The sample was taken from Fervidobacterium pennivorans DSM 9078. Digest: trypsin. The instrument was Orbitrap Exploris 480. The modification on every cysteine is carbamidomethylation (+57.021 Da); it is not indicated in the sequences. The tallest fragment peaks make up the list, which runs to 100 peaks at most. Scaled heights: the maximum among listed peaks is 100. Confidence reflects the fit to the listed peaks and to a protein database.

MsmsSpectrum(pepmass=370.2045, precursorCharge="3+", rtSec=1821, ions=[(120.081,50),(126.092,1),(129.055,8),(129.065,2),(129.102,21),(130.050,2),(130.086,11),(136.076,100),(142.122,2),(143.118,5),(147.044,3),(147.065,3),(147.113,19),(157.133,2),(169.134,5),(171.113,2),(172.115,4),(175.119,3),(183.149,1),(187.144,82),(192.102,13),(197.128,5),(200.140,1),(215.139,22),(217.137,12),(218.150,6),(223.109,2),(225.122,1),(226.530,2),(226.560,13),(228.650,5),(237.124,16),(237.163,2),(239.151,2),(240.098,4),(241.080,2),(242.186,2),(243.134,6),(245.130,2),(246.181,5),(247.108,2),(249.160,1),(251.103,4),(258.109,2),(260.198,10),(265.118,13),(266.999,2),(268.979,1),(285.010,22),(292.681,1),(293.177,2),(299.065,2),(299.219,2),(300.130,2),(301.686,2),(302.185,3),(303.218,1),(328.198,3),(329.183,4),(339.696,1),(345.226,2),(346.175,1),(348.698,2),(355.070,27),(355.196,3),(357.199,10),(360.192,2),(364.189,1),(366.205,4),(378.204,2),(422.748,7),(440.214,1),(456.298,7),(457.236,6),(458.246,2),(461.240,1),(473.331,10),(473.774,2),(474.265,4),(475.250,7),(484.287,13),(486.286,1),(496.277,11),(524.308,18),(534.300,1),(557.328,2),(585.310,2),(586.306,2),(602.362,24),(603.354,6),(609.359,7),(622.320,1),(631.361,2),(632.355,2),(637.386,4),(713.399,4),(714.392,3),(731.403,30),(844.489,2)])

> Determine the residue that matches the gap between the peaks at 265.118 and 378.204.
A difference of 113.086 is observed; it matches leucine or isoleucine (L/I), residue mass 113.084.

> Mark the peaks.
129.102 = y1-H2O, 130.086 = y1-NH3, 136.076 = imm. Y, 147.113 = y1, 200.140 = y3-NH3++, 228.650 = y4-NH3++, 237.124 = a2, 237.163 = y4++, 247.108 = b2-H2O, 265.118 = b2, 292.681 = y5-H2O++, 301.686 = y5++, 357.199 = y6-H2O++, 360.192 = b3-H2O, 366.205 = y6++, 378.204 = b3, 422.748 = y7++, 602.362 = y5, 713.399 = y6-H2O, 731.403 = y6, 844.489 = y7

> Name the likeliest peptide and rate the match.
YTLEEGLRK
Confidence: probable
Could also be: none close
Likely co-fragmented peptide: VRDLFEQAK (3+, m/z 369.20): 218.150 = y2, 475.250 = y4, 484.287 = b4, 622.320 = y5, 631.361 = b5